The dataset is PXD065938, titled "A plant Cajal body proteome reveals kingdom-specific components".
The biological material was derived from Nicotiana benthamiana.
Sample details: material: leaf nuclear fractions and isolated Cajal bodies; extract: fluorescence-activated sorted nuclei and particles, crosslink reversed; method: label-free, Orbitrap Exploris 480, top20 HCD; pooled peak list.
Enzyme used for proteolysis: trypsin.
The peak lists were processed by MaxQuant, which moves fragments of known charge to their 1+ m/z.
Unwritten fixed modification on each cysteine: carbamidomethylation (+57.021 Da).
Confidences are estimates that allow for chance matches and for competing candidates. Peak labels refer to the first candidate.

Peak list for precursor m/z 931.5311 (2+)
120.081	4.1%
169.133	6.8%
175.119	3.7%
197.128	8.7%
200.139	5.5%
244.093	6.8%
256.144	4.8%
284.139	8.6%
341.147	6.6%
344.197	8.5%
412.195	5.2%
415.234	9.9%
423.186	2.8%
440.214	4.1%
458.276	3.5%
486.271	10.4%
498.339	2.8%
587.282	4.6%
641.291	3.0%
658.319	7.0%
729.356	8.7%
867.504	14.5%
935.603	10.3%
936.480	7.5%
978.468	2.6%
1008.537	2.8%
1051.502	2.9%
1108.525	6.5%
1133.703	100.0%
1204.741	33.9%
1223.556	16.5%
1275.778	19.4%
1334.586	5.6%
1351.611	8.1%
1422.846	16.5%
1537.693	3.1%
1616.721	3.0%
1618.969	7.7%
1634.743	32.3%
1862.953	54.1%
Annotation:
- y1, 175.119
- y4, 498.339
- y8, 935.603
- y10, 1133.703
- y11, 1204.741
- y12, 1275.778
- y13, 1422.846
- y15, 1618.969
- b2, 244.093
- b3, 341.147
- b4, 440.214
- b5, 587.282
- b6, 658.319
- b7, 729.356
- b4-NH3, 423.186
- b6-NH3, 641.291
- internal-PV-CO, 169.133
- internal-PV, 197.128
- internal-PVF, 344.197
- internal-PVFA, 415.234
- internal-PVFAA, 486.271
- immonium F, 120.081
Putative IDs:
1) NEPVFAAPTPIINPILR [99%]
PTMs: none; Chemical formula: C87H140N22O23; Monoisotopic mass: 1861.0462 Da; Precursor mass error: +0.8 ppm; Explained intensity: 60%; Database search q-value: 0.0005; Neutral mass: 1861.048 Da